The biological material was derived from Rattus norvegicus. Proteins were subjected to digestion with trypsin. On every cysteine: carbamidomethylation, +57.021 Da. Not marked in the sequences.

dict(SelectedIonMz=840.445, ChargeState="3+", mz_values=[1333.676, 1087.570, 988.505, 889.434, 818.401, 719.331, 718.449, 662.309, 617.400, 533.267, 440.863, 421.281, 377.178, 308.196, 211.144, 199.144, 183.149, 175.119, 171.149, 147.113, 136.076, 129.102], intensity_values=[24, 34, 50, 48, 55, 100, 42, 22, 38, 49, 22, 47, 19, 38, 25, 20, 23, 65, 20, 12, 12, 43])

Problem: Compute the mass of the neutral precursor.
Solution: Result 2518.313 Da; calc: (m/z − 1.00728) × 3.

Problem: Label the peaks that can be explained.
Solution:
171.15  VV-CO internal
175.12  y1
183.15  a2
199.14  VV internal
211.14  b2
308.20  b3
377.18  y3
421.28  b4
533.27  y5
617.40  b6
662.31  y6
718.45  b7
719.33  y7
818.40  y8
889.43  y9
988.51  y10
1087.57  y11
1333.68  b14

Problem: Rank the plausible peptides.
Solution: LPPLPVTPGM(ox)EGAGVVVAVGEGVSDR, 0.95

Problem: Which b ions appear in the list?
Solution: b2, b3, b4, b6, b7 and b14.

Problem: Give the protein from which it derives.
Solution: Synaptic vesicle membrane protein VAT-1 homolog (Vat1, Q3MIE4), residues 114 to 139.